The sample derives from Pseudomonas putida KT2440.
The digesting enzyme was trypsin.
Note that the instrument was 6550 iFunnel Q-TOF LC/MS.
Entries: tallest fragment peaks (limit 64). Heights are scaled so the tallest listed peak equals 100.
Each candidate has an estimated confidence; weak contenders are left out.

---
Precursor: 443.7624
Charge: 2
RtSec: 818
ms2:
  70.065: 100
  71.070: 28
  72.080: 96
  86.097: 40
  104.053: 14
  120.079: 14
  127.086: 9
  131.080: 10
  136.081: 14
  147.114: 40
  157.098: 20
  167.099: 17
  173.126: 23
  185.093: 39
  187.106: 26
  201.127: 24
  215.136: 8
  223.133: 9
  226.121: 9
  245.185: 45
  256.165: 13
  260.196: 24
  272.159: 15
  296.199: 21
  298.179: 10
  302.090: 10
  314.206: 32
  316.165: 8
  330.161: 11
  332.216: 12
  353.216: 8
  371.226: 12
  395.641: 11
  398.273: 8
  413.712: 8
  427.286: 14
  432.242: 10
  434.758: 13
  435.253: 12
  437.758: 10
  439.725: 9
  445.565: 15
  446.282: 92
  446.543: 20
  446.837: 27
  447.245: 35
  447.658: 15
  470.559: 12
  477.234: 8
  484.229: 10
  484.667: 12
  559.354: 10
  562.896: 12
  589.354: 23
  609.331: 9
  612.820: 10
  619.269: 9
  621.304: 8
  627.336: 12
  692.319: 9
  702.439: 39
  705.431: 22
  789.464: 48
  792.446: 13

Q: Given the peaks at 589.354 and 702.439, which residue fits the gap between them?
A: Gap: 113.085 | Match: leucine or isoleucine (L/I) | Residue mass: 113.084

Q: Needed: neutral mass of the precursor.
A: Take the m/z, subtract 1.00728, multiply what remains by 2, and you get 885.510 Da.

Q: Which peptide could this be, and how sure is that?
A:
* PSLSIELK [95%]

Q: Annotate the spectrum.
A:
147.114: y1
260.196: y2
589.354: y5
702.439: y6
789.464: y7
185.093: b2
298.179: b3
627.336: b6
371.226: y3-H2O
609.331: b6-H2O
157.098: a2
434.758: p-H2O 2+
435.253: p-NH3 2+
296.199: LSI-H2O internal
314.206: LSI internal
70.065: P immonium
86.097: L/I immonium

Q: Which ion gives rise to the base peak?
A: At m/z 70.065: P immonium, corresponding to the immonium ion of proline.

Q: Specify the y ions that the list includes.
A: y1, y2, y5, y6 and y7.

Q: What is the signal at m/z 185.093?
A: The peak at m/z 185.093 is assigned to b2, which represents the first 2 residues (PS), charge 1+.